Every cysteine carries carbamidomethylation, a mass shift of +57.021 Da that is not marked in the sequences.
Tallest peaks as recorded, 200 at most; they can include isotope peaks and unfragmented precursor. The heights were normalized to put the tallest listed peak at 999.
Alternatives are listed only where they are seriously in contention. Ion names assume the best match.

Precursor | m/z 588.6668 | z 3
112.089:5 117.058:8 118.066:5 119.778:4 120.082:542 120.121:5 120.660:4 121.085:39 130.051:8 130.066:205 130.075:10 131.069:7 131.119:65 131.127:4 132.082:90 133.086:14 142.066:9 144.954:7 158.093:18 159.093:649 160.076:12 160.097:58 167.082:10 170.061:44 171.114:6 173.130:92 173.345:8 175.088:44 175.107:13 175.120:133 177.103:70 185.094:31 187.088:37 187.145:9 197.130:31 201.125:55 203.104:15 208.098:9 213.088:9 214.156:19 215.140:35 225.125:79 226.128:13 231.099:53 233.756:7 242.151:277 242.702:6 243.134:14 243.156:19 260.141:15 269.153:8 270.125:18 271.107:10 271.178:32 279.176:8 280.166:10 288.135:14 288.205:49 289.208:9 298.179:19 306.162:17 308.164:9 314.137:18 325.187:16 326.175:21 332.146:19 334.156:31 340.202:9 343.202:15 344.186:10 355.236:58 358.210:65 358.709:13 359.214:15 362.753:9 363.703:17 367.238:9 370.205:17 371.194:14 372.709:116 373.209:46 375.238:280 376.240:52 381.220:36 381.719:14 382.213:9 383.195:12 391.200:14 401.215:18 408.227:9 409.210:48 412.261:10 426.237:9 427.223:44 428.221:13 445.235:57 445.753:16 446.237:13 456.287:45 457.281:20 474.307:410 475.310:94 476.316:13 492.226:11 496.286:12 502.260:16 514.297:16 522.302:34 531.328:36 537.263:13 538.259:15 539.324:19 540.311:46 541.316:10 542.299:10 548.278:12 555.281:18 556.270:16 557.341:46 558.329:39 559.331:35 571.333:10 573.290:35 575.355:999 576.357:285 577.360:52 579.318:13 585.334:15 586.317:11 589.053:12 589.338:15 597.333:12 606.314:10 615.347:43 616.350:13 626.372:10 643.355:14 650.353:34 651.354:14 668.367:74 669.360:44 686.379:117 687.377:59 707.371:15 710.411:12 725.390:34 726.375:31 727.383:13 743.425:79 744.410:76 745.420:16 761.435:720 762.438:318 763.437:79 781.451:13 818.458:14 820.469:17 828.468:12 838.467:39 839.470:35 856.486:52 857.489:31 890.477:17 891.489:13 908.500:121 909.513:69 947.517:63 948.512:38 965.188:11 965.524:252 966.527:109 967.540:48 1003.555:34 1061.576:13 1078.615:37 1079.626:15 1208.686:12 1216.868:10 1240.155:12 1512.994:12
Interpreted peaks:
y1: 175.120
y2: 288.205
y3: 375.238
y4: 474.307
y5: 575.355
y6: 761.435
y6^2: 381.220
y7: 908.500
y8: 965.524
y9: 1078.615
b2: 242.151
b3: 355.236
b4: 456.287
b6: 686.379
b8: 856.486
b9: 1003.555
y1-NH3: 158.093
y2-NH3: 271.178
y3-NH3: 358.210
y4-NH3: 457.281
y5-H2O: 557.341
y5-NH3: 558.329
y5-H2O^2: 279.176
y6-H2O: 743.425
y6-NH3: 744.410
y6-NH3^2: 372.709
y7-H2O^2: 445.753
y8-H2O: 947.517
y9-NH3: 1061.576
b2-NH3: 225.125
b5-H2O: 539.324
b5-NH3: 540.311
b6-H2O: 668.367
b7-H2O: 781.451
b8-H2O: 838.467
a2: 214.156
int. LG: 171.114
int. TV-CO: 173.130
int. TT-CO: 175.107
int. TT-H2O: 185.094
int. LT-CO: 187.145
int. LT-H2O: 197.130
int. TV: 201.125
int. TT: 203.104
int. TE-H2O: 213.088
int. LT: 215.140
int. TE: 231.099
int. EL: 243.134
int. WT-CO: 260.141
int. WT-H2O: 270.125
int. WT: 288.135
int. FW-CO: 306.162
int. TTE-H2O: 314.137
int. QLT-H2O: 325.187
int. TEL-H2O: 326.175
int. TTE: 332.146
int. FW: 334.156
int. QLT: 343.202
int. TEL: 344.186
int. LTTE: 445.235
int. GFWT: 492.226
immonium R-NH3: 112.089
immonium F: 120.082
immonium W: 159.093
immonium F isotope: 121.085
immonium W isotope: 160.097
b2-NH3 isotope: 226.128
b2 isotope: 243.156
y2 isotope: 289.208
y3-NH3 isotope: 359.214
y6-NH3^2 isotope: 373.209
y3 isotope: 376.240
y6^2 isotope: 381.719
int. LTTE isotope: 446.237
y4 isotope: 475.310
y4 2nd isotope: 476.316
b5-NH3 isotope: 541.316
y5 isotope: 576.357
y5 2nd isotope: 577.360
b6 isotope: 687.377
y6-NH3 isotope: 745.420
y6 isotope: 762.438
y6 2nd isotope: 763.437
b8-H2O isotope: 839.470
b8 isotope: 857.489
y8-H2O isotope: 948.512
y8 isotope: 966.527
y9 isotope: 1079.626
Shortlist:
1) IQLTTELGFWTVSLR (prob. 0.99)
Molecular formula: C82H130N20O23
Intensity explained: 80%

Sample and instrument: Sample species: Homo sapiens. Proteins were subjected to digestion with trypsin. Spectra were acquired by HCD fragmentation.